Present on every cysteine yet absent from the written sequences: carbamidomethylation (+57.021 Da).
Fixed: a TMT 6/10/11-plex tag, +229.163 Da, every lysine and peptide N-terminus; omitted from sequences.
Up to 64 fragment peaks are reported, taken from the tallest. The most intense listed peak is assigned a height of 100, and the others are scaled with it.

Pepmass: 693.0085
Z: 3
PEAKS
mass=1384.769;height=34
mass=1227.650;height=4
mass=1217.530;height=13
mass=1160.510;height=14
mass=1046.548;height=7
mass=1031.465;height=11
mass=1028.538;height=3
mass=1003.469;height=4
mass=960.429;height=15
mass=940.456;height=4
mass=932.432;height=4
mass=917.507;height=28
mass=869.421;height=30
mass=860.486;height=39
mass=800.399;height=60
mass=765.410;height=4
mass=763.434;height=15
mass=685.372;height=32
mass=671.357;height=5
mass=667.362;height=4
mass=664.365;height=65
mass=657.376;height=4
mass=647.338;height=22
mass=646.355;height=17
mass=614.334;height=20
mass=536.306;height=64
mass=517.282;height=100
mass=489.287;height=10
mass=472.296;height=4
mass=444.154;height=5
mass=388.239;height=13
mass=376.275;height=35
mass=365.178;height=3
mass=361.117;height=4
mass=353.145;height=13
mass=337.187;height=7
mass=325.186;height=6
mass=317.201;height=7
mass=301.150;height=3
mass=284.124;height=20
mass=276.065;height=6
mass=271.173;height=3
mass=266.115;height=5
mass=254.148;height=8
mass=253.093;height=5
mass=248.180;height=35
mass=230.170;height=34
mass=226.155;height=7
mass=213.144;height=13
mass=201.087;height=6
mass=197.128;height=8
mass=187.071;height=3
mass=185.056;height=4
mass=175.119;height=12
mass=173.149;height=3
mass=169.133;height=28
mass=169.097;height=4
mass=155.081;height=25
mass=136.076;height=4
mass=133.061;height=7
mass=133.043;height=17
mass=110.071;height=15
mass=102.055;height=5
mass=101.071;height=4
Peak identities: 101.071: immonium Q, 102.055: immonium E, 133.043: immonium C(cam), 155.081: internal-GP, 169.097: internal-PA, 169.133: internal-PV-CO, 187.071: internal-AD, 197.128: internal-PV, 201.087: internal-AE, 230.170: tag ion, 254.148: internal-GPV, 276.065: internal-DC, 284.124: internal-PAD, 317.201: b1, 325.186: internal-PVQ, 361.117: internal-CAE, 376.275: y1, 388.239: b2, 444.154: internal-PADC, 489.287: a3, 517.282: b3, 536.306: y2, 614.334: b4, 646.355: y3-H2O, 647.338: y3-NH3, 657.376: a5, 664.365: y3, 667.362: b5-H2O, 685.372: b5, 763.434: y4, 800.399: b6, 860.486: y5, 917.507: y6, 932.432: a7, 960.429: b7, 1003.469: a8, 1028.538: y7-H2O, 1031.465: b8, 1046.548: y7, 1160.510: b9, 1217.530: b10
Interpretation: SAEPADCAEGPVQCK (confident, 99%)
Molecular formula: C80[13C]8H143N21[15N]2O30S2; Error: +0.7 ppm; Matched intensity: 78%; Backbone bonds with an ion: 14 of 14; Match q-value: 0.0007; Order not fixed by the main ion series: none

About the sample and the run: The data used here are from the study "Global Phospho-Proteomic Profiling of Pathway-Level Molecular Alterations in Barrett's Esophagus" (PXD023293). This one is from Homo sapiens. Sample details: material: esophageal biopsy; multiplexed: Barrett's esophagus, paired adjacent normal and non-Barrett's control biopsies. Proteins were subjected to digestion with trypsin. For these measurements the instrument was Q Exactive HF-X. The software merged each recognised isotope cluster into one peak at charge 1.